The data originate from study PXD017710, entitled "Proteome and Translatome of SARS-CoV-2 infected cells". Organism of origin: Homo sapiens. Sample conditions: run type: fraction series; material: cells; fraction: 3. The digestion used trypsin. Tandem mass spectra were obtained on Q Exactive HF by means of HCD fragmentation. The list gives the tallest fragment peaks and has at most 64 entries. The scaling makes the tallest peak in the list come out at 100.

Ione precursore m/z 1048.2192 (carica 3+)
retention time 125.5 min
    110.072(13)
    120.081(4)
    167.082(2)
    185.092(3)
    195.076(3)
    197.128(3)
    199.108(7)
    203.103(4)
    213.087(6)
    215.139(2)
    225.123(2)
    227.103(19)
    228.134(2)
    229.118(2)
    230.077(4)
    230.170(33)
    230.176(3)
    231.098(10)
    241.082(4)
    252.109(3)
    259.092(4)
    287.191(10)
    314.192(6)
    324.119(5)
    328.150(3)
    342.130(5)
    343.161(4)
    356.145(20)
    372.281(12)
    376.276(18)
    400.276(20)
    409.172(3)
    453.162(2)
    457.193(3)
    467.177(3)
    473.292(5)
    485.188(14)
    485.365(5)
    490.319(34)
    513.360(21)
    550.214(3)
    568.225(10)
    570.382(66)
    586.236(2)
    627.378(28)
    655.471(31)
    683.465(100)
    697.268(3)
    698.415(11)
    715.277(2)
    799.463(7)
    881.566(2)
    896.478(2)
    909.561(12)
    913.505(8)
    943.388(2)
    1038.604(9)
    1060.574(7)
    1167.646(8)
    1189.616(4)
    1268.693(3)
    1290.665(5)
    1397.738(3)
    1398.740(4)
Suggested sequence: [+229.1629]-GLLGLPEEETELDNLTEFNTAHNK[+229.1629] (prob. 99%)
Elemental formula: C132[13C]8H222N32[15N]2O47; Theoretical neutral mass: 3141.6236 Da; Backbone bonds with an ion: 19 of 23; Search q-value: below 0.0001; Source protein: Nuclear inhibitor of protein phosphatase 1 (PPP1R8, Q12972); Protein positions: 152-175
Assigned peaks:
ion	m/z
H immonium	110.072
F immonium	120.081
internal LT-H2O	197.128
internal PE-CO	199.108
internal ET-CO	203.103
internal ET-H2O	213.087
internal LT	215.139
internal PE	227.103
internal NL	228.134
internal LD	229.118
internal DN	230.077
whole tag	230.170
internal ET	231.098
internal EE-H2O	241.082
internal HN	252.109
internal EE	259.092
b1	287.191
y3²⁺	314.192
internal LDN	343.161
internal PEE	356.145
a2	372.281
y1	376.276
b2	400.276
y2-NH3	473.292
internal PEEE	485.188
a3	485.365
y2	490.319
b3	513.360
b4	570.382
internal PEEET	586.236
y3	627.378
a5	655.471
b5	683.465
y4	698.415
internal PEEETE	715.277
y5	799.463
a7	881.566
y6-NH3	896.478
b7	909.561
y6	913.505
b8	1038.604
y7	1060.574
b9	1167.646
y8	1189.616
b10	1268.693
y9	1290.665
b11	1397.738
b11 13C	1398.740